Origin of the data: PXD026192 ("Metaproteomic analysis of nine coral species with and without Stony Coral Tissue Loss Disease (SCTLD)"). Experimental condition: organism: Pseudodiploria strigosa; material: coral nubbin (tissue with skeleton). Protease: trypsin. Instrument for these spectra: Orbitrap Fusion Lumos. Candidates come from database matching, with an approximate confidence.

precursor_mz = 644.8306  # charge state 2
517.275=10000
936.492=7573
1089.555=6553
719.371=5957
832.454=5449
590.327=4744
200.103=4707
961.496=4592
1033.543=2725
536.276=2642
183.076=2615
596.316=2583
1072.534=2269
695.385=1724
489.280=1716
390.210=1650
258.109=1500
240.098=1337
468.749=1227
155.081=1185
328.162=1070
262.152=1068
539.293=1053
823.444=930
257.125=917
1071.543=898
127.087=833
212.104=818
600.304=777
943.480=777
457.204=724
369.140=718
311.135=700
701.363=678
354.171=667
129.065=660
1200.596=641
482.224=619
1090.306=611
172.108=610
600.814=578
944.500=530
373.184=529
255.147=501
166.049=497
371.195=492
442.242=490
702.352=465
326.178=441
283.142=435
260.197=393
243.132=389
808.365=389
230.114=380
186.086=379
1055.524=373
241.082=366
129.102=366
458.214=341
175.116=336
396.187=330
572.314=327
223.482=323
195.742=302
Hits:
- AQQELETVQRS | very high
Mods: none
Calculated monoisotopic mass: 1287.6419 Da
Explained intensity: 58%
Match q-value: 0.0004
Measured neutral mass: 1287.647 Da
Order taken from the database: A1-Q2, R10-S11
Peak annotations:
y9: 1089.555
y6: 719.371
y7: 832.454
y5: 590.327
b2: 200.103
y8: 961.496
y9-18(2+): 536.276
b2-17: 183.076
y9-17: 1072.534
y4: 489.280
y3: 390.210
internal QE: 258.109
internal QE-18: 240.098
b3: 328.162
y2: 262.152
internal QQ: 257.125
y9-18: 1071.543
y10-18(2+): 600.304
y8-18: 943.480
b4: 457.204
b3-17: 311.135
y6-18: 701.363
y10-17: 1200.596
a2: 172.108
y3-17: 373.184
internal QEL: 371.195
internal EL: 243.132
internal QE-28: 230.114
y5-18: 572.314